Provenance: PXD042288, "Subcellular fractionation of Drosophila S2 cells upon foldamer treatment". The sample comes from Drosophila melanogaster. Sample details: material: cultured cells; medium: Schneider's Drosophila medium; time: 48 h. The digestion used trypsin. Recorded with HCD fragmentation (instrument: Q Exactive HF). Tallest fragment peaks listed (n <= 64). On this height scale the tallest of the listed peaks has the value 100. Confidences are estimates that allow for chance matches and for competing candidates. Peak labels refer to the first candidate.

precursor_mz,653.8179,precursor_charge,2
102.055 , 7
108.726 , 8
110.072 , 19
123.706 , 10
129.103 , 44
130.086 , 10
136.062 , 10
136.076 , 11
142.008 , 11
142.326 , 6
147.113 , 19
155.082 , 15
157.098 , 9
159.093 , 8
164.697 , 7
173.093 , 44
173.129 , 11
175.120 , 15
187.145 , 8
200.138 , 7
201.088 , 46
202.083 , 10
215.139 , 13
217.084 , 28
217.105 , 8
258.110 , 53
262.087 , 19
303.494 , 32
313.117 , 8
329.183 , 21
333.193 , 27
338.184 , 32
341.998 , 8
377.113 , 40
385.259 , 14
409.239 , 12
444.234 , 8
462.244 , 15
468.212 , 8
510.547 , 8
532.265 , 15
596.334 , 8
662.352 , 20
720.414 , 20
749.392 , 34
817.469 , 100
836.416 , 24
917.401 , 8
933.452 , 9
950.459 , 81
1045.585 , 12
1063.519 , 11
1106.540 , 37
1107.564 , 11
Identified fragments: y1 = 147.113 | y2 = 333.193 | y5 = 662.352 | y6 = 749.392 | y7 = 836.416 | y8 = 950.459 | y10 = 1106.540 | b2 = 201.088 | b3 = 258.110 | y1-H2O = 129.103 | y1-NH3 = 130.086 | a2 = 173.093 | imm(E) = 102.055 | imm(W) = 159.093
Sequence: AEGVNSSSIEWK
Assignment confidence: very strong
Other candidates: nothing close
PTMs: none; Chemical formula: C56H87N15O21; Monoisotopic mass: 1305.6201 Da; Error: +0.9 ppm; Matched intensity: 42%; Bonds covered: 8 of 11; Source protein: Periodic tryptophan protein 1 homolog (nclb, A1Z8D0); Species: Drosophila melanogaster; Precursor neutral mass: 1305.621 Da; Peptide ends: one end was not made by the enzyme; Order not fixed by the main ion series: A1-E2, S8-E10